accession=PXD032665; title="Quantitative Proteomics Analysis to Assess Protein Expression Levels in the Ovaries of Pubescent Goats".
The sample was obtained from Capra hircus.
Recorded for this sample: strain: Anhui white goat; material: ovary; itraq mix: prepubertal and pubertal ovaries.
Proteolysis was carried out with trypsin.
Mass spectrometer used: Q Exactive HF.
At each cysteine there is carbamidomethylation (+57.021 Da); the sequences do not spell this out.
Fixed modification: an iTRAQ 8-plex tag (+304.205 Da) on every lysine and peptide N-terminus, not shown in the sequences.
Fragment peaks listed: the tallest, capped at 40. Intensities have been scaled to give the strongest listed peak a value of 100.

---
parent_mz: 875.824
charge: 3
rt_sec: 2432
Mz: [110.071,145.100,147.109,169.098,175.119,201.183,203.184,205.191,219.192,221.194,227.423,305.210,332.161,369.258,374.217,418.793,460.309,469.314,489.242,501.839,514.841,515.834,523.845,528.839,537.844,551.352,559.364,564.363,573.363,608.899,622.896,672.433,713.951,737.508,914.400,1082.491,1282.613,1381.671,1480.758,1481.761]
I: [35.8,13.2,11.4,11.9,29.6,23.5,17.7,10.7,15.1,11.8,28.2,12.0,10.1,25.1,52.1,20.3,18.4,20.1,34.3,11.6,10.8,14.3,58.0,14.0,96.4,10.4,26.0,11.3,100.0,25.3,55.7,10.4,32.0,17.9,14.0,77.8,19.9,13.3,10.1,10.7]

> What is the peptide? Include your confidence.
KVTHAVVTVPAYFN(+0.98)DAQR [highly likely]

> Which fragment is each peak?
{"b5^2": 573.363, "b4^2": 537.844, "y9": 1082.491, "b6^2": 622.896, "y3": 374.217, "Imm-H": 110.071, "y4": 489.242, "b8-H2O^2": 713.951, "y1": 175.119, "b1^2": 369.258, "b2^2": 418.793, "b3^2": 469.314, "y11": 1282.613, "b3-H2O^2": 460.309, "b1": 737.508, "y7": 914.400, "b4-H2O^2": 528.839, "y12": 1381.671, "whole tag": 305.210, "internal PA": 169.098, "b5-H2O^2": 564.363, "y13 13C": 1481.761, "b7^2": 672.433, "y13": 1480.758, "internal PAY": 332.161}